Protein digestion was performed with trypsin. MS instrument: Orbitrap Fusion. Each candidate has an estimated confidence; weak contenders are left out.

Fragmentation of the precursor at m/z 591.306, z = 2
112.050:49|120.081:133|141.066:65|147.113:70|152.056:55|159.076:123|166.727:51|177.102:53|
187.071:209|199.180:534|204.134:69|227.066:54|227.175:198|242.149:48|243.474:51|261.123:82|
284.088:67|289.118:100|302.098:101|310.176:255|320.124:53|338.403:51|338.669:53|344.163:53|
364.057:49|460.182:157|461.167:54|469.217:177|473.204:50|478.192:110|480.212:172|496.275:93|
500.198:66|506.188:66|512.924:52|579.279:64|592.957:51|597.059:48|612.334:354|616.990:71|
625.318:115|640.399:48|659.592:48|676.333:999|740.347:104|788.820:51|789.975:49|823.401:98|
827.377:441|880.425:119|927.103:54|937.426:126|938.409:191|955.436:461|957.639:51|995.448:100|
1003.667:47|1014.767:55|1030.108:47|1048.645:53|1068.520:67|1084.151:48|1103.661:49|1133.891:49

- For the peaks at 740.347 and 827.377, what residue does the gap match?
  Taking the difference yields 87.030, in agreement with serine (S), residue mass 87.032.

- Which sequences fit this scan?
  * LLQSDESVYK [99%]

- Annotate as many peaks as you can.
  147.113 -> y1 | 310.176 -> y2 | 496.275 -> y4 | 625.318 -> y5 | 740.347 -> y6 | 827.377 -> y7 | 955.436 -> y8 | 1068.520 -> y9 | 227.175 -> b2 | 937.426 -> y8-18 | 938.409 -> y8-17 | 469.217 -> y8-18(2+) | 199.180 -> a2

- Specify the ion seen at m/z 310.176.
  What appears at m/z 310.176 is y2, namely the last 2 residues (YK), charge 1+.